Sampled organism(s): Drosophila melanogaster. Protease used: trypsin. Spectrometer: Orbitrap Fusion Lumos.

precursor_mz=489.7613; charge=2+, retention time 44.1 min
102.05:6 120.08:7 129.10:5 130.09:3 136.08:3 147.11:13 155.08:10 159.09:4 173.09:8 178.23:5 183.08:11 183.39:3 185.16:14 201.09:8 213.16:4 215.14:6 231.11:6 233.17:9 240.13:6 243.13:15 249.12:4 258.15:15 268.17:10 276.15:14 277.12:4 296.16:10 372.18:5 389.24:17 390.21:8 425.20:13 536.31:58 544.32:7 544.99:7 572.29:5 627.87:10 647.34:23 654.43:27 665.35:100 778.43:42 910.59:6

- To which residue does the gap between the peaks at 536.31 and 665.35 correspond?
  A difference of 129.04 is observed; it matches glutamate (E), residue mass 129.04.

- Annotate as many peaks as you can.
  y1 +K = 147.11; y2 +E = 276.15; y3 +L = 389.24; y4 +F = 536.31; y5 +E = 665.35; y6 +I = 778.43; b2 +EA = 201.09; y1-H2O = 129.10; y1-NH3 = 130.09; y2-H2O = 258.15; y5-H2O = 647.34; b2-H2O = 183.08; b3-H2O = 296.16; b4-H2O = 425.20; a1 = 102.05; a2 = 173.09; int(IE-CO) = 215.14; int(IE) = 243.13; int(EF-CO) = 249.12; int(EF) = 277.12; imm(F) = 120.08

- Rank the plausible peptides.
  EAIEFLEK (high)

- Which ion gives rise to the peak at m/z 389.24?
  m/z 389.24 is labelled y3, which refers to the last 3 residues (LEK), charge 1+.